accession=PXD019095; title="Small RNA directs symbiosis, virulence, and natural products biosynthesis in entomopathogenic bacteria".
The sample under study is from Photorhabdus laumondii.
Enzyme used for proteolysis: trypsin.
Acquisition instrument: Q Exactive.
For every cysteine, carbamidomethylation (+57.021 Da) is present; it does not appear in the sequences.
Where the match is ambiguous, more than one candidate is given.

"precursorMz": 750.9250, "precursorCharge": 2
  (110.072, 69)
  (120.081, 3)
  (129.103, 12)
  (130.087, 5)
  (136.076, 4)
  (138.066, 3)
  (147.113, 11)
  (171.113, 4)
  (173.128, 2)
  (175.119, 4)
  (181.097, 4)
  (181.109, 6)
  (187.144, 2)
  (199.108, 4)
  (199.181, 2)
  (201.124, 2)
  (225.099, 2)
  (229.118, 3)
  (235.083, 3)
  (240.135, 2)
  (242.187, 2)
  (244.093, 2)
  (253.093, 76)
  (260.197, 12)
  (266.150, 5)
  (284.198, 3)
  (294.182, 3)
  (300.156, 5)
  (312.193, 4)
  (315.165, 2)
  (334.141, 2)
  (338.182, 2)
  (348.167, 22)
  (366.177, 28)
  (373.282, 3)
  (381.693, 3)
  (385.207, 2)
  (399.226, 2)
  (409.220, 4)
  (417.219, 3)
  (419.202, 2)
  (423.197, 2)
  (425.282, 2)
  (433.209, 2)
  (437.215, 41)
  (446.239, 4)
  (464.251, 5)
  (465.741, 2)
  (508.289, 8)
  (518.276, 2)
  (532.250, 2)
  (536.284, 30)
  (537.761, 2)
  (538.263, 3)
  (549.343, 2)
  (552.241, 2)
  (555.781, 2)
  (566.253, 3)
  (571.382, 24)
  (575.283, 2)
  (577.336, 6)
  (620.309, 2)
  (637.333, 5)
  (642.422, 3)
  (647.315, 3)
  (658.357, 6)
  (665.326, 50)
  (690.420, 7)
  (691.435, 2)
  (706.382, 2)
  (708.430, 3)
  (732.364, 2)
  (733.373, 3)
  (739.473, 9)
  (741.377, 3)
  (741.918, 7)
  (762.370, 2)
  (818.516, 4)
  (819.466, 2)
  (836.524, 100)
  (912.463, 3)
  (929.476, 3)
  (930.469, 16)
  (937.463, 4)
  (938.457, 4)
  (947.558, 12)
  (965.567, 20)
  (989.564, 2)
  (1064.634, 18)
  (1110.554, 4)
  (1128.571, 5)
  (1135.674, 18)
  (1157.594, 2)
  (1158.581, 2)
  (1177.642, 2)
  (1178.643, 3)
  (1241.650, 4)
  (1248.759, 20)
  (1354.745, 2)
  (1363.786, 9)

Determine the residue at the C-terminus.
Lysine, i.e. K.

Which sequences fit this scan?
HDLAVEPPAPTILK
Reliability: high, 99%

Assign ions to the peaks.
imm H = 110.072, y(1)-H2O = 129.103, y(1)-NH3 = 130.087, y(1) = 147.113, internal AV = 171.113, internal PT-H2O = 181.097, internal PT = 199.108, internal DL-CO = 201.124, a(2) = 225.099, internal DL = 229.118, b(2)-H2O = 235.083, y(2)-H2O = 242.187, b(2) = 253.093, y(2) = 260.197, internal PPA = 266.150, internal LAV = 284.198, internal PTI-H2O = 294.182, internal DLA = 300.156, internal PTI = 312.193, a(3) = 338.182, b(3)-H2O = 348.167, b(3) = 366.177, y(3) = 373.282, b(7)(2+) = 381.693, internal DLAV = 399.226, a(4) = 409.220, b(4)-H2O = 419.202, internal PTIL = 425.282, b(4) = 437.215, internal PPAPT = 464.251, b(9)(2+) = 465.741, a(5) = 508.289, b(5)-H2O = 518.276, b(5) = 536.284, b(11)-H2O(2+) = 555.781, y(5) = 571.382, internal PPAPTI = 577.336, a(6) = 637.333, y(6) = 642.422, b(6)-H2O = 647.315, b(6) = 665.326, y(7) = 739.473, p-H2O(2+) = 741.918, y(8)-H2O = 818.516, y(8) = 836.524, b(9)-H2O = 912.463, b(9) = 930.469, y(9)-H2O = 947.558, y(9) = 965.567, y(10) = 1064.634, b(11)-H2O = 1110.554, b(11) = 1128.571, y(11) = 1135.674, b(12) = 1241.650, y(12) = 1248.759, b(13) = 1354.745, y(13) = 1363.786

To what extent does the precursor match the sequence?
The theoretical m/z is 750.9247, which gives an error of +0.4 ppm.